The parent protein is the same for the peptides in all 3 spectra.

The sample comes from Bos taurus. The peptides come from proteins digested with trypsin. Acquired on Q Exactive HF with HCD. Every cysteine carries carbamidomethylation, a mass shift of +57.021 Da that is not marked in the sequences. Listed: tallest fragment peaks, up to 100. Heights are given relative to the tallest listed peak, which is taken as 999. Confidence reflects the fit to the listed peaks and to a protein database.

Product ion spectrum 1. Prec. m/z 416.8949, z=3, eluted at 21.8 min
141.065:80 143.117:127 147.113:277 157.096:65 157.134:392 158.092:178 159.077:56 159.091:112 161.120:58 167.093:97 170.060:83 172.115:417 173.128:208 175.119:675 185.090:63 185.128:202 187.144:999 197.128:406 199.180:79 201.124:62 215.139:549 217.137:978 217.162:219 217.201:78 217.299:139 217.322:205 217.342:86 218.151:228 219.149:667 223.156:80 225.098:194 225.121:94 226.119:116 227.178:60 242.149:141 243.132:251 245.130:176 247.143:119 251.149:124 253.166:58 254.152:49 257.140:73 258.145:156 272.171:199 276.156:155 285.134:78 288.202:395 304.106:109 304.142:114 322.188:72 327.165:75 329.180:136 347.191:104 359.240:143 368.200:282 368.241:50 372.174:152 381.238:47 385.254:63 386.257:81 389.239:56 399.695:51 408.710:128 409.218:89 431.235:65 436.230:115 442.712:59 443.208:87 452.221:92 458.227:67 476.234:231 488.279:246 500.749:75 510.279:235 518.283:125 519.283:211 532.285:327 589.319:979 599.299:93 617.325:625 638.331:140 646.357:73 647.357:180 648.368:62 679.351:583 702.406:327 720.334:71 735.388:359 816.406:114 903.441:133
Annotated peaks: 158.09 y1-NH3, 175.12 y1, 215.14 a2, 225.12 b2-H2O, 243.13 b2, 272.17 y2, 368.20 y6++, 510.28 y4, 638.33 y5, 735.39 y6
Match: ELASLPQTHPR
Confidence: 0.98

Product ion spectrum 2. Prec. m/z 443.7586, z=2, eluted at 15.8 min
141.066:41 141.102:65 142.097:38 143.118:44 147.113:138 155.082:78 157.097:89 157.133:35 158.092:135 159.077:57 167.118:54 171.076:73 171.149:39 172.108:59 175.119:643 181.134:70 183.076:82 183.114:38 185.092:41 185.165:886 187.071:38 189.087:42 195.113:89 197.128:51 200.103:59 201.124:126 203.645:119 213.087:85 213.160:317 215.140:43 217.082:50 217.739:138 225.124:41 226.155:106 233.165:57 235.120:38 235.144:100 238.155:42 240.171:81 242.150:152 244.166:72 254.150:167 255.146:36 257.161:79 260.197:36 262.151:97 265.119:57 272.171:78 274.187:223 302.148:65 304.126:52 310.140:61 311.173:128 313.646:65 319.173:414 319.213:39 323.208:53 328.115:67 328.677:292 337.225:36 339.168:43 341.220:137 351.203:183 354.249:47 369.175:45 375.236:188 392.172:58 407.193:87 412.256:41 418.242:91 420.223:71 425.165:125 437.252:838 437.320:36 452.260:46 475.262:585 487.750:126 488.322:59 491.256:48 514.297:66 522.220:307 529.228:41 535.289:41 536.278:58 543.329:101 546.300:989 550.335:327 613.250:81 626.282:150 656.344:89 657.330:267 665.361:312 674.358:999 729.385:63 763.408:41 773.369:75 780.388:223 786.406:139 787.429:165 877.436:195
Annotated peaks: 157.10 internal GV, 158.09 y1-NH3, 172.11 internal QA-CO, 175.12 y1, 185.17 a2, 200.10 internal QA, 213.16 b2, 242.15 internal LQ, 262.15 y2, 302.15 y3-NH3, 319.17 y3, 323.21 b3-H2O, 328.68 y7-H2O++, 341.22 b3, 412.26 b4, 418.24 y4, 475.26 y5, 546.30 y6, 550.34 b6-H2O, 656.34 y7-H2O, 657.33 y7-NH3, 674.36 y7
Match: VLQAGVGSR
Confidence: 0.99
Likely also present: KKPPPDDIYVR/3 at m/z 443.25, with 274.19 y2, 354.25 b3, 437.25 y3, 665.36 y5, 780.39 y6

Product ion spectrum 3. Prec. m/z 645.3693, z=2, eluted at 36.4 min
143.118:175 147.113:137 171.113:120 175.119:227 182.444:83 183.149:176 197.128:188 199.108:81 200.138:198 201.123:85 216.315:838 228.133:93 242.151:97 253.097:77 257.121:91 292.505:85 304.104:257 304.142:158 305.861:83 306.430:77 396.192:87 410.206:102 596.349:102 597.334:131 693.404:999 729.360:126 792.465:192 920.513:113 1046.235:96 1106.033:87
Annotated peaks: 143.12 a2, 171.11 b2, 175.12 y1, 197.13 internal VP, 200.14 internal QV-CO, 228.13 internal QV, 242.15 b3, 257.12 internal GAQ, 596.35 y6, 597.33 b7, 693.40 y7, 792.47 y8
Match: LGAGAQVPPGPGLR
Confidence: 0.99

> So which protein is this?
Protein tyrosine phosphatase receptor type N2 (PTPRN2, F1MDF8).

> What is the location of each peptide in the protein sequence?
ELASLPQTHPR (107-117), LGAGAQVPPGPGLR (471-484), VLQAGVGSR (572-580).

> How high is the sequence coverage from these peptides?
In residues: 34 of 998, or 3%.